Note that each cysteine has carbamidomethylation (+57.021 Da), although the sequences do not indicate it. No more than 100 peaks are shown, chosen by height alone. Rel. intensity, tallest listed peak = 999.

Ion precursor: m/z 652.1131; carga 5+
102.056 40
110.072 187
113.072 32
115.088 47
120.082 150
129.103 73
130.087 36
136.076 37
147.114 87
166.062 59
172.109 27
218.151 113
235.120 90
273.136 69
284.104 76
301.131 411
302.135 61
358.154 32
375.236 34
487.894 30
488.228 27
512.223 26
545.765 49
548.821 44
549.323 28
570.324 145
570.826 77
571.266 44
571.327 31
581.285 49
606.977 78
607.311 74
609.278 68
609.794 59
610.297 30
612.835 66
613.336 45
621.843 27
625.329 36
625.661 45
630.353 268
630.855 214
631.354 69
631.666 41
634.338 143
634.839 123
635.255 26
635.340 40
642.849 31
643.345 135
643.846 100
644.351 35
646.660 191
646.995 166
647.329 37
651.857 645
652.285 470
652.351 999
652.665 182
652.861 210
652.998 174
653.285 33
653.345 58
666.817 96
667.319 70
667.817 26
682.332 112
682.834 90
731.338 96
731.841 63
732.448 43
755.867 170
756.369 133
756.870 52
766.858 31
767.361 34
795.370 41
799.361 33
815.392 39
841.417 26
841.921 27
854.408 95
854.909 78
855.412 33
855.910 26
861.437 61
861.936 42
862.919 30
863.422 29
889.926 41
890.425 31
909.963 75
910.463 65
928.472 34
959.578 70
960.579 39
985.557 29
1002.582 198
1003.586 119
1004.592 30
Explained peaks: 147.114 [y1 +K] | 862.919 [y16^2] | 545.765 [b11^2] | 581.285 [b12^2 +A] | 609.794 [b13^2 +G] | 666.817 [b14^2 +N] | 731.338 [b15^2 +E] | 487.894 [b15^3] | 766.858 [b16^2 +A] | 795.370 [b17^2 +G] | 129.103 [y1-H2O] | 130.087 [y1-NH3] | 854.408 [y16-NH3^2] | 889.926 [y17-NH3^2] | 609.278 [b6-NH3] | 102.056 [Imm-E] | 110.072 [Imm-H] | 120.082 [Imm-F] | 488.228 [b15^3 M+1] | 610.297 [b13^2 M+1] | 667.319 [b14^2 M+1] | 667.817 [b14^2 M+2] | 731.841 [b15^2 M+1] | 767.361 [b16^2 M+1] | 854.909 [y16-NH3^2 M+1] | 855.412 [y16-NH3^2 M+2] | 855.910 [y16-NH3^2 M+3] | 863.422 [y16^2 M+1] | 890.425 [y17-NH3^2 M+1]
Likeliest peptide: FGQGVHHAAGQAGNEAGRFGQ[Deamidated]GAHHGLSEGWK (moderate) or FGQGVHHAAGQAGNEAGRFGQGAHHGLSEGWK selected as M+1 (very weak)
Deamidation and a 13C precursor both add about 1 Da.
Protein's organism: Homo sapiens

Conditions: Origin (species): Homo sapiens. Conditions of this sample: material: saliva; clinical group: healthy; fraction: 4. Digestion: trypsin. Fragmentation was carried out by HCD.